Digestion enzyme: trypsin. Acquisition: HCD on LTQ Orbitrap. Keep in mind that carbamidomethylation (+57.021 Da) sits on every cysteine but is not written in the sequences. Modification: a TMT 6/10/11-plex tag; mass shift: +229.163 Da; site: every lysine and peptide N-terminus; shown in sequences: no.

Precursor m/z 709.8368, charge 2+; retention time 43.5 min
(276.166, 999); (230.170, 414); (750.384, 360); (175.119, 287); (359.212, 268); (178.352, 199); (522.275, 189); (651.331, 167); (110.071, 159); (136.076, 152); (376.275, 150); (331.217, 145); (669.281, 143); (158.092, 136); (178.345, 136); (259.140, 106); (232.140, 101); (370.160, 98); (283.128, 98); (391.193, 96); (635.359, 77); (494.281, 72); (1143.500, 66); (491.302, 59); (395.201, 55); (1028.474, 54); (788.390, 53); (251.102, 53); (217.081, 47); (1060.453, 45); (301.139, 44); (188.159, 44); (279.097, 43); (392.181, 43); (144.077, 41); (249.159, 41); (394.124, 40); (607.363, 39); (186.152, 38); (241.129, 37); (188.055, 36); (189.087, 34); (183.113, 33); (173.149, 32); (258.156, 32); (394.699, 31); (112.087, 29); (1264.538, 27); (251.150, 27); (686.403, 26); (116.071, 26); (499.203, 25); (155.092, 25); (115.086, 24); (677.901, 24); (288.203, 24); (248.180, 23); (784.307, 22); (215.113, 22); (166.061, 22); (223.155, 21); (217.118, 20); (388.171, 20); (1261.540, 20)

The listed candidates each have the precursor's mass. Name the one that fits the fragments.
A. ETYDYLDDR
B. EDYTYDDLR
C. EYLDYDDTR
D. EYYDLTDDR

EYLDYDDTR, labeled C. Totals of matched b and y ions: 3 for A, 4 for B, 12 for C and 4 for D.

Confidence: confident, 99%
Ions assigned:
  112.09 Imm-R-NH3
  136.08 Imm-Y
  158.09 y1-NH3
  175.12 y1
  189.09 internal-DT-CO
  217.08 internal-DT
  230.17 tag ion
  251.10 internal-DY-CO
  258.16 y2-H2O
  259.14 y2-NH3
  276.17 y2
  279.10 internal-DY
  331.22 a1
  359.21 b1
  391.19 y3
  392.18 internal-YLD
  394.12 internal-DYD
  494.28 a2
  522.28 b2
  607.36 a3
  635.36 b3
  669.28 y5
  750.38 b4
  784.31 y6
  1028.47 b6
  1060.45 y8
  1143.50 b7